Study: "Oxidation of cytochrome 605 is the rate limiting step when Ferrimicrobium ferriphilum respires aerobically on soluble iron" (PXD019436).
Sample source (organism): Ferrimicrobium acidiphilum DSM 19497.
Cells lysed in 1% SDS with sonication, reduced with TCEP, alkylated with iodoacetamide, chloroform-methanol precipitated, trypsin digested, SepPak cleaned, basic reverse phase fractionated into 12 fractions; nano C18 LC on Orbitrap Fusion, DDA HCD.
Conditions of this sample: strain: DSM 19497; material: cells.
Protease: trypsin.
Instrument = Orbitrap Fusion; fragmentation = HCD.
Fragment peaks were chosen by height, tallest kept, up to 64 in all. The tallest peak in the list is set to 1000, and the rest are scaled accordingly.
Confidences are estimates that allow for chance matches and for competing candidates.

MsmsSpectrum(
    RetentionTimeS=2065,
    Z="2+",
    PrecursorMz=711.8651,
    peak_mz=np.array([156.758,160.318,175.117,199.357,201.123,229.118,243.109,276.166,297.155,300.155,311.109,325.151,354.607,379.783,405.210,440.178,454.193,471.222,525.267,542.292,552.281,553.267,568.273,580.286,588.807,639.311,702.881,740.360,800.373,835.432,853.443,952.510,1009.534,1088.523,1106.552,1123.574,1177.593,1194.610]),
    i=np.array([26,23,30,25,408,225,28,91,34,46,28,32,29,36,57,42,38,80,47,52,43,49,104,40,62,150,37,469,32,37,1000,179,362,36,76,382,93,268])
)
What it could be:
  DIANGVLTAYETR (confident)
Modified residues: none
Elemental formula: C61H99N17O22
Mass error: +0.4 ppm
Bonds covered: 11 of 12
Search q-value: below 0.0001
Order not shown by the fragments: D1-I2
Fragment annotation:
- 175.117: y1
- 201.123: a2
- 229.118: b2
- 243.109: internal-ANG
- 276.166: y2
- 300.155: b3
- 405.210: y3
- 454.193: b5-17
- 471.222: b5
- 552.281: b6-18
- 553.267: b6-17
- 568.273: y4
- 588.807: y11-18(2+)
- 639.311: y5
- 740.360: y6
- 835.432: y7-18
- 853.443: y7
- 952.510: y8
- 1009.534: y9
- 1106.552: y10-17
- 1123.574: y10
- 1177.593: y11-17
- 1194.610: y11